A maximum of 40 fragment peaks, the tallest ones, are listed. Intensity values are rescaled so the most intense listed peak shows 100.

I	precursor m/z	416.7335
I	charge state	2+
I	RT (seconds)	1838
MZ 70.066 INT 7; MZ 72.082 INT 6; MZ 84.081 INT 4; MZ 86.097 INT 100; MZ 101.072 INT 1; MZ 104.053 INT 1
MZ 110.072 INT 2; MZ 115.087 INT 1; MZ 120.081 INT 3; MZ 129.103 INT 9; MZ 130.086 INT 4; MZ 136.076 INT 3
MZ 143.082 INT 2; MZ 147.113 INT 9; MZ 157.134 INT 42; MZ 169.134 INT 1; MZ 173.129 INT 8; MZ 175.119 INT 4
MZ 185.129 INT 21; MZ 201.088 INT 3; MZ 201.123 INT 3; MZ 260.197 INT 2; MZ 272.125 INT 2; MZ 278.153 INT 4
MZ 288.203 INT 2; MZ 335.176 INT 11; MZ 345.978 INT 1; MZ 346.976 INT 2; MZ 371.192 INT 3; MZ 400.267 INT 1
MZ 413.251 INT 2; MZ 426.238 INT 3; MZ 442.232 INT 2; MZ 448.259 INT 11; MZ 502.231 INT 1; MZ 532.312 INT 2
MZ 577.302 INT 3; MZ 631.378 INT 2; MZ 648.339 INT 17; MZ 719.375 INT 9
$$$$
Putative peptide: LAAELGMK (firm)
Mods: none
Elemental formula: C36H65N9O11S
Calculated monoisotopic mass: 831.4524 Da
Precursor mass error: +0.0 ppm
Bond coverage: 7 of 7
Order not fixed by the main ion series: none
Peaks accounted for: 84.08 (Imm-K-NH3); 86.10 (Imm-L/I); 104.05 (Imm-M); 115.09 (internal AA-CO); 129.10 (y1-H2O); 130.09 (y1-NH3); 143.08 (internal AA); 147.11 (y1); 157.13 (a2); 185.13 (b2); 201.09 (internal AE); 272.13 (internal AAE); 278.15 (y2); 335.18 (y3); 371.19 (internal AELG); 448.26 (y4); 577.30 (y5); 648.34 (y6); 719.38 (y7)

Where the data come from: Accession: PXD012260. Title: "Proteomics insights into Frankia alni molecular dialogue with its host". Material from Frankia alni ACN14a was analysed. Proteolytic enzyme: trypsin. Recorded on Q Exactive.